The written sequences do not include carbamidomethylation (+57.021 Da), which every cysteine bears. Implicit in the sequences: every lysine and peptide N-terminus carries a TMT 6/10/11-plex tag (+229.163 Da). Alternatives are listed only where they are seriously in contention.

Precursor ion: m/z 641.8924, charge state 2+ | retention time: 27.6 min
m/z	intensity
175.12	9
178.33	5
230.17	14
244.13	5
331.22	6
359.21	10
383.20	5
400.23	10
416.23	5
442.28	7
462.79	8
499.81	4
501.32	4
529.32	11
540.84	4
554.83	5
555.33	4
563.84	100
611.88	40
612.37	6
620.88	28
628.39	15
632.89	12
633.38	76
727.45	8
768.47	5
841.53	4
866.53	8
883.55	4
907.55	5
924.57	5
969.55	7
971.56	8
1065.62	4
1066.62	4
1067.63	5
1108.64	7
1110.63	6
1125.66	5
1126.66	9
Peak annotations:
y1: 175.12
y3: 400.23
y8: 924.57
y8++: 462.79
b1: 359.21
b2: 416.23
b3: 529.32
b4: 628.39
b5: 727.45
b6: 883.55
b6++: 442.28
b8++: 554.83
y3-NH3: 383.20
y8-NH3: 907.55
b6-NH3: 866.53
a1: 331.22
a3: 501.32
p-H2O++: 632.89
p-NH3++: 633.38
tag ion: 230.17
Proposed peptide: EGLVVRPQR, very high, 99%
PTMs: only the fixed ones
Chemical formula: C53[13C]4H100N17[15N]O15
Precursor mass error: -1.4 ppm
Matched intensity: 46%
Backbone bonds with an ion: 7 of 8
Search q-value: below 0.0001
Source protein: Small ribosomal subunit protein mS26 (MRPS26, Q9BYN8)
Location: 194-202
Neutral mass: 1281.770 Da
Order not fixed by the main ion series: P7-Q8

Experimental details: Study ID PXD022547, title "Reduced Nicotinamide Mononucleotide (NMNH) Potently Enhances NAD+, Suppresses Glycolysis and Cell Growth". Species: Homo sapiens. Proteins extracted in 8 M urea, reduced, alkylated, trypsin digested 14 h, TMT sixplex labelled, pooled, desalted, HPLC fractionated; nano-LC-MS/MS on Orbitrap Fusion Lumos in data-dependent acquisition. The sample: material: cultured cells. Digestion of the proteins employed trypsin. Run on Orbitrap Fusion Lumos, fragmented with HCD.